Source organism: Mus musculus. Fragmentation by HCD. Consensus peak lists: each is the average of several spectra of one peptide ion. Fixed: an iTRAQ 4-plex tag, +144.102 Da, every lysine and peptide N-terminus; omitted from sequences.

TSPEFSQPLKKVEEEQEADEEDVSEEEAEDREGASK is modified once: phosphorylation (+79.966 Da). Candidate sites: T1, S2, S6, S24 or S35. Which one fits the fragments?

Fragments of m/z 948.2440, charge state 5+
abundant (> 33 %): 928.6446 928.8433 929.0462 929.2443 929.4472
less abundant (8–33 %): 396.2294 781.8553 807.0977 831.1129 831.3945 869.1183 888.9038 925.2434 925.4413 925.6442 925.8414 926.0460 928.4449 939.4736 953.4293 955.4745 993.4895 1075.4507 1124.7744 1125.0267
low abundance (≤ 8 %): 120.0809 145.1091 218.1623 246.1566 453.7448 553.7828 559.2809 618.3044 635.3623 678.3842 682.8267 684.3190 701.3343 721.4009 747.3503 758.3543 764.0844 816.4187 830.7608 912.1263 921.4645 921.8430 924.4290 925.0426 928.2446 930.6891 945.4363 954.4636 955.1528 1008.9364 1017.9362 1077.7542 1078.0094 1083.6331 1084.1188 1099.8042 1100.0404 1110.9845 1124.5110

The site of modification is S24; the peptide is TSPEFSQPLKKVEEEQEADEEDVS(+79.97)EEEAEDREGASK. Compatible with y6++ at 396.2294, y10++ at 618.3044 and y11++ at 682.8267: S24. Not compatible: S35. The ions b17+++ at 807.0977, b19+++ at 869.1183 and b22+++ at 993.4895 fit S24 and not S6. Agreement with b17+++ at 807.0977, b19+++ at 869.1183 and b22+++ at 993.4895 is found for S24 but not for S2.

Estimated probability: 0.95
Fragment ions:
  635.3623 y5
  396.2294 y6++ +R
  453.7448 y7++ +D
  553.7828 y9++ +AE
  618.3044 y10++ +E
  682.8267 y11++ +E
  747.3503 y12++ +E
  246.1566 b1 +T
  559.2809 b4 +SPE
  921.4645 b7 +FSQ
  678.3842 b14+++
  721.4009 b15+++ +E
  764.0844 b16+++ +Q
  807.0977 b17+++ +E
  830.7608 b18+++ +A
  869.1183 b19+++ +D
  912.1263 b20+++ +E
  955.1528 b21+++ +E
  993.4895 b22+++ +D
  781.8553 y13-H3PO4++
  831.3945 y14-H3PO4++
  888.9038 y15-H3PO4++
  953.4293 y16-H3PO4++
  1017.9362 y17-H3PO4++
  1075.4507 y18-H3PO4++
  1110.9845 y19-H3PO4++
  218.1623 a1
  928.6446 prec-H3PO4^5
  120.0809 immonium F
  145.1091 tag ion
  928.8433 prec-H3PO4^5 iso1
  929.0462 prec-H3PO4^5 iso2
  929.2443 prec-H3PO4^5 iso3
  955.4745 b21+++ iso1